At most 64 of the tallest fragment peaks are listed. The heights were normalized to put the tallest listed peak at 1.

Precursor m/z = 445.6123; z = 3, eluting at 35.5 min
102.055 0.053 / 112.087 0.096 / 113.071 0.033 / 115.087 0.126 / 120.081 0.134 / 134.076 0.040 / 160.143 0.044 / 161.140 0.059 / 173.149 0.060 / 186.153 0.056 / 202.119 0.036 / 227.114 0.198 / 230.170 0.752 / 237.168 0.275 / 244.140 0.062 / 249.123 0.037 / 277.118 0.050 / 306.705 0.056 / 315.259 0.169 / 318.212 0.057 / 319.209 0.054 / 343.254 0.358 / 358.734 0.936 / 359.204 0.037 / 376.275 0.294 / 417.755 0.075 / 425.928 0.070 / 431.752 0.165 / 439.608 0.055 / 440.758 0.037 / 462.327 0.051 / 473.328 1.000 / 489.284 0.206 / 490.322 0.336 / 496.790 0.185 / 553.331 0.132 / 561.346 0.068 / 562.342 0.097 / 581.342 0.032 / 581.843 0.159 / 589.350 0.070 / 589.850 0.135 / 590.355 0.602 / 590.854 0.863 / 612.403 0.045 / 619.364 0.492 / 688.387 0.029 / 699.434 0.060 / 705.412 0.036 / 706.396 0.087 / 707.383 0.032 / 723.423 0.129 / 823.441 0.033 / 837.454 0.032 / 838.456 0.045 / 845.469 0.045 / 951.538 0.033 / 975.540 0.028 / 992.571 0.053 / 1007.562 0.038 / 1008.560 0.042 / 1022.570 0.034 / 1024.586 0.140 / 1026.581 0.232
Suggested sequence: [+229.1629]-IFESRPK[+229.1629]
Posterior probability: 0.99
Alternatives: -
Mods: a TMT 6/10/11-plex tag on the N-terminus and a TMT 6/10/11-plex tag on K7
Precursor mass error: +2.0 ppm
Intensity explained: 59%
Backbone bonds with an ion: 6 of 6
Taxon: Rattus norvegicus
Neutral mass: 1333.815 Da
Fragment assignments: [(473.328, "y2"), (358.734, "y4++"), (230.170, "intact tag"), (619.364, "b3"), (343.254, "b1"), (490.322, "b2"), (376.275, "y1"), (237.168, "y2++"), (496.790, "y6++"), (315.259, "a1"), (431.752, "b5++"), (120.081, "imm. F"), (112.087, "imm. R-NH3"), (706.396, "b4"), (244.140, "internal-SR"), (699.434, "y4-NH3"), (306.705, "y3-NH3++"), (439.608, "prec-H2O+++"), (102.055, "imm. E"), (992.571, "y6"), (462.327, "a2"), (277.118, "internal-FE"), (612.403, "y3-NH3"), (845.469, "b5-NH3"), (249.123, "internal-FE-CO"), (688.387, "b4-H2O"), (975.540, "y6-NH3")]

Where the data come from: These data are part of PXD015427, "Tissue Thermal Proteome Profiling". Organism: Rattus norvegicus. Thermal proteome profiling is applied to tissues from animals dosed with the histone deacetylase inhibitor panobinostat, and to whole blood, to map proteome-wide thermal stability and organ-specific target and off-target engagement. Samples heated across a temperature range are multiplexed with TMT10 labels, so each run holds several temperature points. The enzyme used for digestion was trypsin. For these measurements the instrument was Q Exactive and fragmentation was done by HCD.